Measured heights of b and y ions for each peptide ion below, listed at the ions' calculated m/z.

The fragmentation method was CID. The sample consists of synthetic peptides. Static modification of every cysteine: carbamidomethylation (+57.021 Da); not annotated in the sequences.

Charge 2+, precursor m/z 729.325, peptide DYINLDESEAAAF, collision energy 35
237.123 / 18 = y2+
279.098 / 18 = b2+
308.160 / 5 = y3+
379.198 / 9 = y4+
392.182 / 23 = b3+
506.225 / 21 = b4+
508.240 / 14 = y5+
595.272 / 50 = y6+
619.309 / 100 = b5+
734.336 / 5 = b6+
839.342 / 86 = y8+
863.378 / 53 = b7+
950.410 / 11 = b8+
952.426 / 29 = y9+
1066.469 / 41 = y10+
1079.453 / 18 = b9+
1150.490 / 14 = b10+
1179.553 / 7 = y11+
1221.527 / 56 = b11+
1292.564 / 62 = b12+
1342.616 / 2 = y12+

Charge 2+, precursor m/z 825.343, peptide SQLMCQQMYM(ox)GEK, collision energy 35
276.155 / 1 = y2+
329.182 / 30 = b3+
333.177 / 14 = y3+
387.662 / 1 = y6++
460.222 / 14 = b4+
480.212 / 27 = y4+
595.736 / 16 = y9++
620.253 / 11 = b5+
643.276 / 53 = y5+
661.256 / 17 = y10++
717.798 / 78 = y11++
748.312 / 9 = b6+
774.316 / 44 = y6+
876.370 / 15 = b7+
902.375 / 37 = y7+
1007.411 / 26 = b8+
1030.433 / 40 = y8+
1170.474 / 19 = b9+
1190.464 / 100 = y9+
1317.509 / 24 = b10+
1321.504 / 61 = y10+
1374.531 / 2 = b11+
1434.588 / 22 = y11+
1503.573 / 27 = b12+

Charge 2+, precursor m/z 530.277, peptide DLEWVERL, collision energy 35
229.118 / 27 = b2+
258.661 / 1 = y4++
288.203 / 16 = y2+
351.700 / 1 = y5++
358.161 / 28 = b3+
416.222 / 14 = y6++
417.246 / 45 = y3+
464.730 / 100 = b7++
472.764 / 2 = y7++
516.314 / 52 = y4+
544.240 / 18 = b4+
643.309 / 23 = b5+
702.393 / 73 = y5+
772.351 / 8 = b6+
831.436 / 36 = y6+
928.452 / 21 = b7+
944.520 / 1 = y7+

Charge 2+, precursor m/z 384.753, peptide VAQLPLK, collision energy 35
147.113 / 2 = y1+
171.113 / 30 = b2+
235.670 / 1 = y4++
260.197 / 1 = y2+
299.171 / 19 = b3+
335.218 / 2 = y6++
357.250 / 15 = y3+
412.255 / 5 = b4+
470.334 / 24 = y4+
509.308 / 1 = b5+
598.392 / 100 = y5+
622.392 / 4 = b6+
669.429 / 26 = y6+

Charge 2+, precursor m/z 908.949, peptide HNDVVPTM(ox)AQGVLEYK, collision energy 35
252.109 / 1 = b2+
310.176 / 4 = y2+
367.136 / 6 = b3+
439.219 / 2 = y3+
454.248 / 1 = y8++
455.708 / 1 = b8++
466.204 / 14 = b4+
491.227 / 1 = b9++
552.303 / 4 = y4+
555.256 / 1 = b10++
565.273 / 46 = b5+
578.289 / 1 = y10++
583.767 / 1 = b11++
626.816 / 3 = y11++
633.301 / 1 = b12++
651.371 / 1 = y5+
662.326 / 1 = b6+
676.350 / 1 = y12++
708.393 / 5 = y6+
754.364 / 2 = b14++
763.373 / 1 = b7+
783.398 / 1 = y14++
835.896 / 1 = b15++
836.451 / 2 = y7+
840.419 / 1 = y15++
981.446 / 2 = b9+
1054.524 / 1 = y9+
1109.504 / 3 = b10+
1155.571 / 2 = y10+
1166.526 / 1 = b11+
1252.624 / 100 = y11+
1265.594 / 6 = b12+
1351.693 / 15 = y12+
1378.678 / 3 = b13+
1450.761 / 5 = y13+
1507.721 / 7 = b14+
1565.788 / 8 = y14+
1670.784 / 1 = b15+
1679.831 / 1 = y15+

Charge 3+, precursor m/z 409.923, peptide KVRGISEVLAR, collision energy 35
175.119 / 21 = y1+
180.124 / 3 = y3++
192.640 / 1 = b3++
221.150 / 1 = b4++
228.171 / 2 = b2+
229.658 / 7 = y4++
246.156 / 25 = y2+
277.692 / 6 = b5++
294.179 / 1 = y5++
321.208 / 4 = b6++
337.695 / 4 = y6++
359.240 / 100 = y3+
384.272 / 4 = b3+
385.730 / 18 = b7++
394.237 / 9 = y7++
422.748 / 2 = y8++
435.264 / 23 = b8++
441.293 / 1 = b4+
458.309 / 37 = y4+
491.806 / 12 = b9++
500.799 / 67 = y9++
527.324 / 5 = b10++
550.333 / 58 = y10++
554.377 / 3 = b5+
587.351 / 9 = y5+
641.409 / 1 = b6+
674.383 / 5 = y6+
770.452 / 1 = b7+
787.467 / 1 = y7+
844.489 / 1 = y8+
869.520 / 1 = b8+